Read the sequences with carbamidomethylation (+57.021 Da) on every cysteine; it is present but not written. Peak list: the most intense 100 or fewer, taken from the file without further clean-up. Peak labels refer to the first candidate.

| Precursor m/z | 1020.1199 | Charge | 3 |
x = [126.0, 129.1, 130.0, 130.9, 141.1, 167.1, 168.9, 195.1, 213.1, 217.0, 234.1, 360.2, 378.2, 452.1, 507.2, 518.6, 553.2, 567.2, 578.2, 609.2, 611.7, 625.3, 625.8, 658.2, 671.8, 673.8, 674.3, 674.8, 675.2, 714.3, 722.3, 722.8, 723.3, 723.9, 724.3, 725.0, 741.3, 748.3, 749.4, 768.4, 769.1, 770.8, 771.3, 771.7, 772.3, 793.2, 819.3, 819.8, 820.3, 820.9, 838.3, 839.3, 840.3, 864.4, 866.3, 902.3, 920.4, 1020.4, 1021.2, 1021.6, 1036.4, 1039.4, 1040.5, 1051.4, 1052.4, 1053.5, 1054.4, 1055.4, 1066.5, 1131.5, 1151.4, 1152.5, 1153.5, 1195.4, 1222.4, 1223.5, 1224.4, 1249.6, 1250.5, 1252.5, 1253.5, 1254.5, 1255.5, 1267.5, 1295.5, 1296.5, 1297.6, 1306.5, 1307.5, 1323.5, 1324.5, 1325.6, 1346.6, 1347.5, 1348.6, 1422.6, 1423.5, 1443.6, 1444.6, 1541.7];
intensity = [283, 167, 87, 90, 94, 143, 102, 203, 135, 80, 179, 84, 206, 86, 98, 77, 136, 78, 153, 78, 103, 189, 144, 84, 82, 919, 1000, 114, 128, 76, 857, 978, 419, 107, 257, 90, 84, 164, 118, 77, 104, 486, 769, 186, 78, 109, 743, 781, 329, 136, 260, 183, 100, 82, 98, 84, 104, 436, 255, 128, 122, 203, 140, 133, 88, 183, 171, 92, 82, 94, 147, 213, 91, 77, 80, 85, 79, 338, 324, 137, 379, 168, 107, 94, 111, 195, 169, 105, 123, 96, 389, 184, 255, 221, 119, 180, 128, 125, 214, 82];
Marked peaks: 129.1 (y1-18), 217.0 (b2), 234.1 (y2), 360.2 (y4-18), 378.2 (y4), 507.2 (y5), 518.6 (b9(2+)), 578.2 (y6), 625.3 (y13(2+)), 674.3 (y14(2+)), 714.3 (y15-17(2+)), 722.8 (y15(2+)), 748.3 (y8), 771.3 (y16(2+)), 819.8 (y17(2+)), 838.3 (b7), 1036.4 (b9), 1051.4 (y11), 1152.5 (y12), 1153.5 (y12 M+1), 1249.6 (y13), 1250.5 (y13 M+1), 1252.5 (b12-98), 1267.5 (b25-18(2+)), 1346.6 (y14), 1347.5 (y14 M+1), 1443.6 (y15)
Matches:
1. [Acetyl]-SSS[Phospho]PSRNPTNAEAPPPPPTSTDAVAEGSSK	70%
2. [Acetyl]-SSSPS[Phospho]RNPTNAEAPPPPPTSTDAVAEGSSK	20%
3. [Acetyl]-SS[Phospho]SPSRNPTNAEAPPPPPTSTDAVAEGSSK	5%
Protein match: Protein REVEILLE 8 (RVE8, Q8RWU3) | Neutral mass: 3057.338 Da

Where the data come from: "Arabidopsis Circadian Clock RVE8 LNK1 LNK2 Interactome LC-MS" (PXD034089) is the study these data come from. Taxon: Arabidopsis thaliana. For these measurements the instrument was Orbitrap Fusion Lumos. Expect fragment mass errors of up to 0.5 m/z.